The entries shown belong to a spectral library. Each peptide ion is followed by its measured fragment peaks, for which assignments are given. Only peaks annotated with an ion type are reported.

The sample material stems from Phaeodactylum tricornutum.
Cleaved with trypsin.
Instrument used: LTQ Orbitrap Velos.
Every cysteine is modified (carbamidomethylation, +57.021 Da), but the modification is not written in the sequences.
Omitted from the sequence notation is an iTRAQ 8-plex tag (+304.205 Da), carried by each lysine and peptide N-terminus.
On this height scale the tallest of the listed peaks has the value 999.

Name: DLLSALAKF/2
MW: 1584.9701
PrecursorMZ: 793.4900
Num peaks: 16
305.210 255 cleaved tag
420.237 626 b1
533.321 174 b2
598.387 89 y2
646.400 463 b3
669.418 190 y3
710.950 999 b8²⁺
733.436 131 b4
784.497 356 precursor-H2O²⁺
804.474 91 b5
853.537 143 y5
917.565 216 b6
940.574 477 y6
988.609 177 b7
1053.654 199 y7
1166.741 472 y8
Assignment confidence: very strong

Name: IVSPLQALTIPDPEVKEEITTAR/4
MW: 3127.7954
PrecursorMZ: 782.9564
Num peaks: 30
101.071 25 imm Q
175.119 28 y1
305.210 41 cleaved tag
339.202 83 internal PLQ
418.292 61 b1
517.362 76 b2
526.298 22 y11³⁺
586.386 56 b3-H2O
596.993 69 y13³⁺
604.395 150 b3
690.385 33 y6
740.428 33 y10²⁺
778.443 52 precursor-H2O⁴⁺
778.703 95 precursor-NH3⁴⁺
778.956 59 precursor-NH3⁴⁺ 13C
788.944 457 y11²⁺
814.531 119 b5
886.482 27 y13-NH3²⁺
894.984 782 y13²⁺
895.485 999 y13²⁺ 13C
942.591 94 b6
951.530 54 y14²⁺
952.025 109 y14²⁺ 13C
1002.047 147 y15²⁺
1013.628 120 b7
1058.583 35 y16²⁺
1085.118 24 y17-H2O²⁺
1085.620 37 y17-H2O²⁺ 13C
1094.100 31 y17²⁺
1209.754 57 b9-H2O
Assignment confidence: very strong